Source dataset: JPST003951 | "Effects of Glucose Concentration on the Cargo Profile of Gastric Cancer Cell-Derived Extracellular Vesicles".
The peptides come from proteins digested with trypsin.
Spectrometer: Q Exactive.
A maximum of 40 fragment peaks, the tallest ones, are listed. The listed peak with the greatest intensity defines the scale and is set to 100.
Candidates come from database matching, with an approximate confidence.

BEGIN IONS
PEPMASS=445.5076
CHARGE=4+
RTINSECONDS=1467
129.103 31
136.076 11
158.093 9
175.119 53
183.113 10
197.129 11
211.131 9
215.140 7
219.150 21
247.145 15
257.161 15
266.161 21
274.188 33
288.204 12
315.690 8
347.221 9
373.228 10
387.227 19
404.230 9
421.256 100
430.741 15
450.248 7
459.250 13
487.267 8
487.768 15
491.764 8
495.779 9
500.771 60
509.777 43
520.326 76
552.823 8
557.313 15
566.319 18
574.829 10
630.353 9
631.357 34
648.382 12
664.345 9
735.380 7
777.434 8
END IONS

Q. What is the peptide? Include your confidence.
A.
- HKVTGLHSGTLQVFVR	almost certain, 99%

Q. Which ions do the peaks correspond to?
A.
158.093	y1-NH3
175.119	y1
197.129	internal TL-H2O
211.131	y3++
215.140	internal TL
219.150	internal VF-CO
247.145	internal VF
257.161	y2-NH3
266.161	b2
274.188	y2
347.221	b3-H2O
387.227	b7++
404.230	y3-NH3
421.256	y3
430.741	b8++
450.248	b9-H2O++
459.250	b9++
500.771	b10-H2O++
509.777	b10++
520.326	y4
557.313	b11-H2O++
566.319	b11++
630.353	b12++
631.357	y5-NH3
648.382	y5

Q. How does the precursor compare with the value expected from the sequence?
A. theoretical_mz=445.5061; error=+3.5 ppm.

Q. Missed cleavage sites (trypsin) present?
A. 1 found, after K2.

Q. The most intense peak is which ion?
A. The ion y3 gives the peak at m/z 421.256; it corresponds to the last 3 residues (FVR), charge 1+.

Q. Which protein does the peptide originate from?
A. Nephronectin (Npnt, Q91V88), residues 487 to 502.